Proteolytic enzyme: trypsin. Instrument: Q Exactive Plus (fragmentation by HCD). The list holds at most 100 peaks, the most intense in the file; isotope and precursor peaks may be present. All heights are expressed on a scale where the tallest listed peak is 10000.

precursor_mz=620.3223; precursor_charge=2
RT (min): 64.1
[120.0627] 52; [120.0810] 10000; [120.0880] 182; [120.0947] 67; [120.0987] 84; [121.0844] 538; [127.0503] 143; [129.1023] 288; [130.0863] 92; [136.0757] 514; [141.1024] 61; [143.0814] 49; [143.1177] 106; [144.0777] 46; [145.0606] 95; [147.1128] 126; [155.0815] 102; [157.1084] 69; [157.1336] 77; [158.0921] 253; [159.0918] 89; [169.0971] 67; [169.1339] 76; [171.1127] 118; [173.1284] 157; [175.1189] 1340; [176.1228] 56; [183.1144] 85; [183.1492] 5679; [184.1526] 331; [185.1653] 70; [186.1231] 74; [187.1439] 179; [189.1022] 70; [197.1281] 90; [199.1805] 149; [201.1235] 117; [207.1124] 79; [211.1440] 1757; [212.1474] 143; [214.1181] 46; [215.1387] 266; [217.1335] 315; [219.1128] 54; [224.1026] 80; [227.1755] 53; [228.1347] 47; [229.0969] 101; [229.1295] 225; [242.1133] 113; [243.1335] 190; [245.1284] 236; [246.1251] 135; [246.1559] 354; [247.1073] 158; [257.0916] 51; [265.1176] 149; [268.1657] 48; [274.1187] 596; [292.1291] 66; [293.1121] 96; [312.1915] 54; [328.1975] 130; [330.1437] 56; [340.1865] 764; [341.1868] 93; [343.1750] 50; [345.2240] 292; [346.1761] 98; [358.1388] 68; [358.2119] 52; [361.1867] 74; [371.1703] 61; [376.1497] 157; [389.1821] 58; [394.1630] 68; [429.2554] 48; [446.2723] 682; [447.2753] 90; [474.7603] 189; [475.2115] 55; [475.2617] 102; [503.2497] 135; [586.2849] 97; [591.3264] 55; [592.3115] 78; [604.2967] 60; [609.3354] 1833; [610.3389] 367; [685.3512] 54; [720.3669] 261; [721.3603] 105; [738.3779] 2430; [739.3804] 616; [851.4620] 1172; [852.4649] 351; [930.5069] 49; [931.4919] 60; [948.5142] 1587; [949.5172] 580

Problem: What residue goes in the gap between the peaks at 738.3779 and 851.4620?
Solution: A residue mass of 113.0841, that of leucine or isoleucine (L/I), matches the observed gap of 113.0841.

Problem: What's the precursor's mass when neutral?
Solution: That works out to 1238.630 Da: (m/z − 1.00728) × 2.

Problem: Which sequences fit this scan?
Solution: GSFPIEYTVAR
Conf.: 99%
Close rivals: none in contention

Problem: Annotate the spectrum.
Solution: 175.1189 [y_1 +R]; 246.1559 [y_2 +A]; 345.2240 [y_3 +V]; 446.2723 [y_4 +T]; 609.3354 [y_5 +Y]; 738.3779 [y_6 +E]; 851.4620 [y_7 +I]; 948.5142 [y_8 +P]; 474.7603 [y_8^2]; 145.0606 [b_2 +GS]; 292.1291 [b_3 +F]; 389.1821 [b_4 +P]; 157.1084 [y_1-H2O]; 158.0921 [y_1-NH3]; 229.1295 [y_2-NH3]; 328.1975 [y_3-NH3]; 591.3264 [y_5-H2O]; 592.3115 [y_5-NH3]; 720.3669 [y_6-H2O]; 930.5069 [y_8-H2O]; 931.4919 [y_8-NH3]; 127.0503 [b_2-H2O]; 274.1187 [b_3-H2O]; 371.1703 [b_4-H2O]; 361.1867 [a_4]; 143.1177 [int. VA-CO]; 171.1127 [int. VA]; 173.1284 [int. TV-CO]; 183.1144 [int. TV-H2O]; 183.1492 [int. PI-CO]; 201.1235 [int. TV]; 211.1440 [int. PI]; 215.1387 [int. IE-CO]; 217.1335 [int. FP-CO]; 243.1335 [int. IE]; 245.1284 [int. FP]; 247.1073 [int. YT-H2O]; 265.1176 [int. YT]; 293.1121 [int. EY]; 340.1865 [int. PIE]; 358.2119 [int. FPI]; 376.1497 [int. EYT-H2O]; 394.1630 [int. EYT]; 503.2497 [int. PIEY]; 604.2967 [int. PIEYT]; 120.0810 [imm(F)]; 136.0757 [imm(Y)]; 176.1228 [y_1 iso1]; 184.1526 [int. PI-CO iso1]; 212.1474 [int. PI iso1]; 341.1868 [int. PIE iso1]; 447.2753 [y_4 iso1]; 475.2617 [y_8^2 iso1]; 610.3389 [y_5 iso1]; 739.3804 [y_6 iso1]; 852.4649 [y_7 iso1]; 949.5172 [y_8 iso1]